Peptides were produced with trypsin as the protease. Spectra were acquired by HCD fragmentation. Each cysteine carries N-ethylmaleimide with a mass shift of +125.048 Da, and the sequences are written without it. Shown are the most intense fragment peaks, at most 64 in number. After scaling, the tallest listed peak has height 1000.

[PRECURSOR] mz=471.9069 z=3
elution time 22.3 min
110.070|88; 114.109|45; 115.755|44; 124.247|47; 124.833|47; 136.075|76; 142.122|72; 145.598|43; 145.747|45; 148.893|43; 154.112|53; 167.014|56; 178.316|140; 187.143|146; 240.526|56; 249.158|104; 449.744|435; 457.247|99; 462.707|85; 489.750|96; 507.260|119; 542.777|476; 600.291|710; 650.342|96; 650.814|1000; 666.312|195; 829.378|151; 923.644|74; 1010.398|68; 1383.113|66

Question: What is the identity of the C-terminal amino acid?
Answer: R = arginine.

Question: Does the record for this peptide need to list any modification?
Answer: No modification to report.

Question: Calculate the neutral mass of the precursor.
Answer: That works out to 1412.699 Da: (m/z − 1.00728) × 3.

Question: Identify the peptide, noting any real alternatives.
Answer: {"ITDADGREVPGQR": "firm, 99%"}

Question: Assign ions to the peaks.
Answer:
- y12++, 650.81
- y11++, 600.29
- y10++, 542.78
- y8++, 449.74
- a2, 187.14
- y9++, 507.26
- y4, 457.25

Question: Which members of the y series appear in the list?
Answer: y4, y8, y9, y10, y11 and y12.

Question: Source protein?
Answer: Pre-mRNA-splicing factor ISY1 (Rt10032_c07g3321, A0A511KIN0, Rhodotorula toruloides), residues 109 to 121; it is shared, with other genes numbering 1.

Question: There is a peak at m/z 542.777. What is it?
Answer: m/z 542.777 is identified as y10++, representing the last 10 residues (ADGREVPGQR), charge 2+.

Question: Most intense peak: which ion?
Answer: The signal at m/z 650.814 corresponds to y12++, namely the last 12 residues (TDADGREVPGQR), charge 2+.